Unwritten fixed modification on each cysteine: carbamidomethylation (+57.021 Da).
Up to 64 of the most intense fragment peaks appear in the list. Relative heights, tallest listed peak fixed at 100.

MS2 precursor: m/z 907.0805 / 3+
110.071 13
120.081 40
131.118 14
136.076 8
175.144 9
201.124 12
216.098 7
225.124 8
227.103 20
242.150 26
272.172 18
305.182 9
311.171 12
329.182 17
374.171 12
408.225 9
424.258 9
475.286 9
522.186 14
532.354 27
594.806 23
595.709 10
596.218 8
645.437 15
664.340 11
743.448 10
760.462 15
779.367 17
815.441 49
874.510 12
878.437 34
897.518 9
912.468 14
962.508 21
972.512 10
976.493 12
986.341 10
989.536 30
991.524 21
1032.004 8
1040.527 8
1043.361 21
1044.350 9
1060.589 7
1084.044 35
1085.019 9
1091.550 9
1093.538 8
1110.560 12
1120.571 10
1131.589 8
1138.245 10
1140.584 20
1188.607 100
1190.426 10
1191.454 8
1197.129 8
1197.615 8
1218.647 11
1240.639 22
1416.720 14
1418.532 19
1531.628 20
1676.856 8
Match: HTPDCSCQGFIDLPEFPFGLEPR, probability 0.90
Calculated monoisotopic mass: 2718.2207 Da | Matched intensity: 40% | Bonds covered: 10 of 22 | Neutral mass: 2718.220 Da | Specificity: one end was not made by the enzyme | Stretches of unproven order: H1-Q8, P17-E21, P22-R23
Explained peaks: {"y2": 272.172, "y7": 815.441, "y7^2": 408.225, "y8": 962.508, "y9": 1091.550, "y10": 1188.607, "y10^2": 594.806, "y12": 1416.720, "y14": 1676.856, "b8": 986.341, "b9": 1043.361, "b9^2": 522.186, "b10": 1190.426, "b12": 1418.532, "b13": 1531.628, "int PEF": 374.171, "imm H": 110.071, "imm F": 120.081}

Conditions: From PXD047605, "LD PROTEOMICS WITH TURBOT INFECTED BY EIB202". Sample origin: Scophthalmus maximus. Recorded for this sample: material: liver lipid droplets; time: 48 hours post-injection; treatment: PBS injection (control). Proteins were subjected to digestion with trypsin. Fragmentation by HCD; spectra measured on Q Exactive HF.